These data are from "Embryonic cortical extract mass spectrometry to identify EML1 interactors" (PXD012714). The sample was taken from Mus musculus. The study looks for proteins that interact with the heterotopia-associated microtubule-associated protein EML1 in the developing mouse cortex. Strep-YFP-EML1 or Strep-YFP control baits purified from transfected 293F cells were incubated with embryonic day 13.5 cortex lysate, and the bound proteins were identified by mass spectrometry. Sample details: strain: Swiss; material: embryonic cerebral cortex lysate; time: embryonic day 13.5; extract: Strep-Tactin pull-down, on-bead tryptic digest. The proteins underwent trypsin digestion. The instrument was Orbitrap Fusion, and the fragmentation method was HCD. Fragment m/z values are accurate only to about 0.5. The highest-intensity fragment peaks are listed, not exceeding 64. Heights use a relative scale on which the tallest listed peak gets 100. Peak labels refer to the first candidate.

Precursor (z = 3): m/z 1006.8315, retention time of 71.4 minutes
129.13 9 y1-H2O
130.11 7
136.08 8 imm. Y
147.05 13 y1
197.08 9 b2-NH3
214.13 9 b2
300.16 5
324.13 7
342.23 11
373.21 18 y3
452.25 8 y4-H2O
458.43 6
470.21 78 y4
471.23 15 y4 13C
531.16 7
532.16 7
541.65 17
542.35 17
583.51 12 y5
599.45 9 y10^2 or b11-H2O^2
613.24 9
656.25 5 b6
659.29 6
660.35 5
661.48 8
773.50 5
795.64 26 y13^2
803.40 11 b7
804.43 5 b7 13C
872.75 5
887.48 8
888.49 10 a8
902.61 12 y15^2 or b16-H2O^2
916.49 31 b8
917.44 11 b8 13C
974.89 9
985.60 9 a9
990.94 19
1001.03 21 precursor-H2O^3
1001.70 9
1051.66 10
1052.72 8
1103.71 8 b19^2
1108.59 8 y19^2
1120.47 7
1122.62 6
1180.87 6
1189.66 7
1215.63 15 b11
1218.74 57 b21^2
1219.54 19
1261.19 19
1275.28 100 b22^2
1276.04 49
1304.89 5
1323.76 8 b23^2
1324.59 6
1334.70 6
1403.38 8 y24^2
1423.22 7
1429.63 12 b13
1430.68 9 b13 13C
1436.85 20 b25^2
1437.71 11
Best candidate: GRPITMFIPSDVDNYDDIRTELPPEK, probability 0.99
PTMs: none
Precursor error: -2.6 ppm
Share of listed intensity explained: 63%
Cleavages seen: 11 of 25
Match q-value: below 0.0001
Source protein: Echinoderm microtubule-associated protein-like 4 (Eml4, Q3UMY5)
Protein's organism: Mus musculus
Precursor neutral mass: 3017.473 Da